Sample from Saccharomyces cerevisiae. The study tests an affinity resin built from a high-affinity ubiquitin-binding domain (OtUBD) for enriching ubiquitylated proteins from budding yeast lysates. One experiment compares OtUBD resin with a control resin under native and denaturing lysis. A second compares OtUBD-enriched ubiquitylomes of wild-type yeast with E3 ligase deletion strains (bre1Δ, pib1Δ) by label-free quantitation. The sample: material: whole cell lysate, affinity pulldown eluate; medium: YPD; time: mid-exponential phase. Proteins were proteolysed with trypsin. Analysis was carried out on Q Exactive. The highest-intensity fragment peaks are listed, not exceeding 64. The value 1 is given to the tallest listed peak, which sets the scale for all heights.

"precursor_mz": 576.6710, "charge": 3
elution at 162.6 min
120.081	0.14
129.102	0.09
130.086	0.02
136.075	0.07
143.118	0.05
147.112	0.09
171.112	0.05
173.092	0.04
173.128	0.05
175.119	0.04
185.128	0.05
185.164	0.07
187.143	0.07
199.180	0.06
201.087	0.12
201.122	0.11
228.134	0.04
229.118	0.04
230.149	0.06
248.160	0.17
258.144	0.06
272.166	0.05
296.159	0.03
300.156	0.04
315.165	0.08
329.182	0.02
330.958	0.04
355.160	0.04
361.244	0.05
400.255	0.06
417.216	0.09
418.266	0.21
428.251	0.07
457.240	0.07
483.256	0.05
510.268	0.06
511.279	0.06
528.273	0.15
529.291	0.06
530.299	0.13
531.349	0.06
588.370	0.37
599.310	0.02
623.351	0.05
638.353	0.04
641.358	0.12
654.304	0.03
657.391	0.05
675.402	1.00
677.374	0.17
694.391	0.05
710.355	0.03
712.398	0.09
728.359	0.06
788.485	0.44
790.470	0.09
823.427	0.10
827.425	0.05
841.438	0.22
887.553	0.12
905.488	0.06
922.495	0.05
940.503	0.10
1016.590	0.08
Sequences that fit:
1. LGSAQALAEVISGLGLTK | very strong
PTMs: none | Chemical formula: C76H134N20O25 | Monoisotopic mass: 1726.9829 Da | Matched intensity: 73% | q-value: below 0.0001 | Protein: eIF-2-alpha kinase activator GCN1 (GCN1, P33892) | Observed mass: 1726.991 Da | Residues the ladder does not order: L1-G2
Peak identities: {"129.102": "y1-H2O", "130.086": "y1-NH3", "143.118": "a2", "147.112": "y1", "171.112": "b2", "173.092": "internal AE-CO", "185.128": "internal AL", "201.087": "internal AE", "201.122": "y4-NH3^2", "228.134": "internal GLG", "229.118": "internal EV", "230.149": "a3", "248.160": "y2", "258.144": "b3", "300.156": "internal AEV", "315.165": "internal SGLG", "329.182": "b4", "361.244": "y3", "400.255": "y4-H2O", "418.266": "y4", "457.240": "b5", "510.268": "b6-H2O", "528.273": "b6", "531.349": "y5", "588.370": "y6", "623.351": "b7-H2O", "641.358": "b7", "657.391": "y7-H2O", "675.402": "y7", "694.391": "b8-H2O", "712.398": "b8", "788.485": "y8", "823.427": "b9-H2O", "841.438": "b9", "887.553": "y9", "922.495": "b10-H2O", "940.503": "b10", "1016.590": "y10"}